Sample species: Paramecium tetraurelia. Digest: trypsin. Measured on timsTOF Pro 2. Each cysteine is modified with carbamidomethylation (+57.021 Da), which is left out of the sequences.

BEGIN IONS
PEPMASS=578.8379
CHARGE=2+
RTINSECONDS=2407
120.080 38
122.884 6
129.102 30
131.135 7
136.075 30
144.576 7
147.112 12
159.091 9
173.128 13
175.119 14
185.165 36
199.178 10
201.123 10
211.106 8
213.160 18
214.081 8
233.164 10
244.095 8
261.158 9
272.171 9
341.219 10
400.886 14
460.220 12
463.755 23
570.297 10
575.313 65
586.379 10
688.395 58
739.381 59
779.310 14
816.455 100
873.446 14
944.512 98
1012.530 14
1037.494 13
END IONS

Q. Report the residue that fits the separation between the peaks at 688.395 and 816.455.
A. gap=128.060; residue=glutamine (Q); residue mass=128.059

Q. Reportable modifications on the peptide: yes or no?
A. No.

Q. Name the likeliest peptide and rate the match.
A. IVQQISALER, 99%

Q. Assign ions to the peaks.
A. {"int(IS-CO)": 173.13, "y_1": 175.12, "a_2": 185.17, "int(IS)": 201.12, "b_2": 213.16, "b_3": 341.22, "y_8-H2O^2+": 463.76, "y_5": 575.31, "y_6": 688.40, "y_7": 816.46, "y_8": 944.51}

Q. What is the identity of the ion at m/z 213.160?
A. m/z 213.160 represents b_2, namely the first 2 residues (IV), charge 1+.